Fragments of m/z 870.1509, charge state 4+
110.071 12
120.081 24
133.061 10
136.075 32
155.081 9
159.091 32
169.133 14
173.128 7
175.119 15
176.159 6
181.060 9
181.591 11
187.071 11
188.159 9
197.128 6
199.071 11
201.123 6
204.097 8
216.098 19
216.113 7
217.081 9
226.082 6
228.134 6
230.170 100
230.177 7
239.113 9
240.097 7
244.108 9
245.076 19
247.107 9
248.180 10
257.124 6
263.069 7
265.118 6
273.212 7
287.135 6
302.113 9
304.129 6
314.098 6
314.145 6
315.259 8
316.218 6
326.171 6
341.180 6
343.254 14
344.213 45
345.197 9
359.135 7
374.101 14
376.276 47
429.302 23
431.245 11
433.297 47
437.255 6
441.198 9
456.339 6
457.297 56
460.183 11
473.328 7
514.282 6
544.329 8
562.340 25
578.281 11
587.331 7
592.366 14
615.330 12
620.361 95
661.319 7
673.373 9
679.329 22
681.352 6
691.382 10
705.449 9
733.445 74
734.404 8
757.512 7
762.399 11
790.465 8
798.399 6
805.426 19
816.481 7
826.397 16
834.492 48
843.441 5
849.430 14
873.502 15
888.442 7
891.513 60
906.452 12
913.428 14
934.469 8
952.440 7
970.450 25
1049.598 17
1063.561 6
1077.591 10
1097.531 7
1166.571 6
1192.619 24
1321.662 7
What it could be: {"[TMT6plex]-NSM[Oxidation]TFSGPVEDM[Oxidation]FGYTVQQYENEEGK[TMT6plex]": 0.99}
Chemical formula: C145[13C]8H227N33[15N]2O53S2; Calculated mass: 3476.5794 Da; Precursor error: -1.4 ppm; Intensity explained: 38%; Measured neutral mass: 3476.574 Da
Ion assignments: 120.081 [Imm-F] | 136.075 [Imm-Y] | 230.170 [intact tag] | 316.218 [a1] | 326.171 [internal-PVE] | 341.180 [internal-SGPV] | 344.213 [b1] | 376.276 [y1] | 431.245 [b2] | 433.297 [y2] | 441.198 [internal-PVED] | 514.282 [b3-CH4SO] | 544.329 [y3-H2O] | 562.340 [y3] | 578.281 [b3] | 615.330 [b4-CH4SO] | 661.319 [b4-H2O] | 673.373 [y4-H2O] | 679.329 [b4] | 691.382 [y4] | 762.399 [b5-CH4SO] | 798.399 [a5] | 805.426 [y5] | 826.397 [b5] | 849.430 [b6-CH4SO] | 906.452 [b7-CH4SO] | 913.428 [b6] | 934.469 [y6] | 952.440 [b7-H2O] | 970.450 [b7] | 1097.531 [y7] | 1166.571 [b9]

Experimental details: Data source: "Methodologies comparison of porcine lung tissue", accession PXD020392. The sample under study is from Sus scrofa domesticus. Experimental condition: material: lung tissue; tmt mix: control and hydrogen sulfide inhalation lung samples; fraction: fraction 4. The digest was prepared with trypsin. Acquired on Orbitrap Fusion Lumos with HCD.